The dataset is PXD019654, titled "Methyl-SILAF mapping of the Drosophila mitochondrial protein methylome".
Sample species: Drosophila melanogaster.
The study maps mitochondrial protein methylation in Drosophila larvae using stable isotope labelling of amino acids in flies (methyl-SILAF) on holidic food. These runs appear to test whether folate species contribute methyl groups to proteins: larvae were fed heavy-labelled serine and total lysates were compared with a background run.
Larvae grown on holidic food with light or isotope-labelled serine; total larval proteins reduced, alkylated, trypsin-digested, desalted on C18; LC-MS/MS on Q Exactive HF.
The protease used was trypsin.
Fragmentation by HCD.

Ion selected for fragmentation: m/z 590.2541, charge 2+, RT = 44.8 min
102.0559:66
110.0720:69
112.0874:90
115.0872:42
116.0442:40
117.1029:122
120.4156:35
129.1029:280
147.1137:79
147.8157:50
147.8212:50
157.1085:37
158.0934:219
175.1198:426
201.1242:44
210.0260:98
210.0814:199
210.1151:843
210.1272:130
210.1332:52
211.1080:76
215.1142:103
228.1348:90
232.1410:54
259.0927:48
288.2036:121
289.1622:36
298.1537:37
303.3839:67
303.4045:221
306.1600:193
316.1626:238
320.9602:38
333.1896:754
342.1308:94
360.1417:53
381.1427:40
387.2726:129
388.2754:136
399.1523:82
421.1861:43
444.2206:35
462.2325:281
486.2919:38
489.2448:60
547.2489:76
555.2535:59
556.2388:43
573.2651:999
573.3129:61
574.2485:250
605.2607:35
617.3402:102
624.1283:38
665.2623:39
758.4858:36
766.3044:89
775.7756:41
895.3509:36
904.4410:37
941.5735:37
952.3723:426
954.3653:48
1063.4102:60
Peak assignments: 175.12 = y1, 306.16 = y2, 421.19 = y3, 665.26 = y5, 766.30 = y6, 895.35 = y7, 952.37 = y8, 228.13 = b2, 157.11 = y1-H2O, 158.09 = y1-NH3, 1063.41 = y9-NH3, 210.13 = b2-H2O, 211.11 = b2-NH3, 102.06 = Imm-E, 112.09 = Imm-R-NH3
Interpretation: VQGETDEDMR (prob. 99%)
Elemental formula: C45H74N14O21S
Calculated monoisotopic mass: 1178.4874 Da
Intensity explained: 24%
Bonds covered: 7 of 9
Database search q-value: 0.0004
Measured neutral mass: 1178.494 Da